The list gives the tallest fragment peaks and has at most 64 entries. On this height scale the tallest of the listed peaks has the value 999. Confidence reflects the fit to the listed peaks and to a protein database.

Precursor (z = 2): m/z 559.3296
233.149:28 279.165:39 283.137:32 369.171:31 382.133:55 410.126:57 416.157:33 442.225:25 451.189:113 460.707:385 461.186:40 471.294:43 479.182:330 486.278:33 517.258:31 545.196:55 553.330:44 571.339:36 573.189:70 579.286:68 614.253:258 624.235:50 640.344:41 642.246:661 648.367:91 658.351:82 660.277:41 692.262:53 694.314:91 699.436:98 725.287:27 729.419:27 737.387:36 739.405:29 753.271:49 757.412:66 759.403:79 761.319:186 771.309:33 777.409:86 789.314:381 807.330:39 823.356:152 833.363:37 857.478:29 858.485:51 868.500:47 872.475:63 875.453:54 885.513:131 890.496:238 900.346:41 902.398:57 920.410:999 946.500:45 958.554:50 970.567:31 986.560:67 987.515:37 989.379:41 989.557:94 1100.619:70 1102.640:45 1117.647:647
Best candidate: KVLETKWTL (high, 99%)
Molecular formula: C53H88N12O14
Calculated mass: 1116.6543 Da
Error: -8.6 ppm
Intensity explained: 25%
Cleavages seen: 8 of 8
Species: Homo sapiens
Measured neutral mass: 1116.645 Da
Stretches of unproven order: none
Explained peaks:
1117.647  precursor
890.496  y7
885.513  b7
699.436  b6
989.557  y8
648.367  y5
777.409  y6
759.403  y6-18
986.560  b8
872.475  y7-18
958.554  a8
553.330  b5-18
571.339  b5
486.278  y8-18^2+
233.149  y2

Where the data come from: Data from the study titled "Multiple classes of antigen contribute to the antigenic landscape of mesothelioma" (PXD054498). The specimen is from Homo sapiens. Sample conditions: material: pleural effusion cells; clinical group: epithelioid malignant pleural mesothelioma; extract: HLA class I peptides (W6/32 immunoprecipitation). Sample preparation did not include digestion with a protease. Instrument: Bruker Daltonics timsTOF series.